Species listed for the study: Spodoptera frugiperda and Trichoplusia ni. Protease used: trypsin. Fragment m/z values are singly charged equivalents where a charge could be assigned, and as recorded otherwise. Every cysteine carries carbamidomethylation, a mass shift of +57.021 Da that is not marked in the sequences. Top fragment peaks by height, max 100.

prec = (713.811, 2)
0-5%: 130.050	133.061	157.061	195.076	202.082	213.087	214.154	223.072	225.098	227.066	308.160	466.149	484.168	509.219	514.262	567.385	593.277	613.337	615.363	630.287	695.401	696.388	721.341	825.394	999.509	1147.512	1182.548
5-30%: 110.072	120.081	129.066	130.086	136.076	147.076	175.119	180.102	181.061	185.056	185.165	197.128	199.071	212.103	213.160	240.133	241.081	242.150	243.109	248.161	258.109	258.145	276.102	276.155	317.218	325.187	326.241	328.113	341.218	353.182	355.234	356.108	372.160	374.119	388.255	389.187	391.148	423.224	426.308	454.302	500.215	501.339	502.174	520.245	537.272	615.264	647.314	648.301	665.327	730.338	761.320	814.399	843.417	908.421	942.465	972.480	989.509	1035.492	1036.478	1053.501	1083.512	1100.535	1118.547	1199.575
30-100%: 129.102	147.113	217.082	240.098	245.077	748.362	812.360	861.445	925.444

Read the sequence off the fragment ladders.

The precursor appears at m/z 713.811 with charge 2+; its neutral mass is 1425.607 Da.

y ladder (C-terminus first), start = water + proton (19.018):
y1 147.113: +128.095 = K
y2 276.155: +129.042 = E
y3 423.224: +147.069 = F
y4 537.272: +114.048 = N
y5 665.327: +128.055 = Q
y6 812.360: +147.033 = M(+15.99)
y7 925.444: +113.084 = L/I
y8 1053.501: +128.057 = Q
y9 1182.548: +129.047 = E
Final y -> MH+: 244.07 = perhaps D + E (order unknown)

The b-ion series, read from the N-terminus, with a start of 1.007 (one proton):
b2 245.077: +244.070 = perhaps D + E, or M(+15.99) + P (order unknown)
b3 374.119: +129.042 = E
b4 502.174: +128.055 = Q
b5 615.264: +113.090 = L/I

Putting the steps together: [gap 244.070]EQLM(+15.99)QNFEK. This is not a full sequence. Leu and Ile weigh the same, so both are written L.

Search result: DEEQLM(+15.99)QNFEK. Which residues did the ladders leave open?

Gap 244.070 -> DE (244.070)
Total: 1425.608 Da calculated, 1425.607 Da from the precursor.

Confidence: 0.99
Explained peaks: [(120.081, "immonium F"), (129.102, "y1-H2O+"), (130.086, "y1-NH3+"), (147.113, "y1+"), (214.154, "internal QL-CO"), (217.082, "a2+"), (227.066, "b2-H2O+"), (240.098, "internal EQ-H2O"), (242.150, "internal QL"), (243.109, "internal QN"), (245.077, "b2+"), (258.109, "internal EQ"), (258.145, "y2-H2O+"), (276.102, "internal M(+15.99)Q"), (276.155, "y2+"), (356.108, "b3-H2O+"), (374.119, "b3+"), (389.187, "internal QLM(+15.99)"), (423.224, "y3+"), (484.168, "b4-H2O+"), (502.174, "b4+"), (520.245, "y4-NH3+"), (537.272, "y4+"), (615.264, "b5+"), (647.314, "y5-H2O+"), (648.301, "y5-NH3+"), (665.327, "y5+"), (748.362, "y6-CH4SO+"), (812.360, "y6+"), (861.445, "y7-CH4SO+"), (908.421, "y7-NH3+"), (925.444, "y7+"), (989.509, "y8-CH4SO+"), (1035.492, "y8-H2O+"), (1036.478, "y8-NH3+"), (1053.501, "y8+"), (1118.547, "y9-CH4SO+"), (1182.548, "y9+")]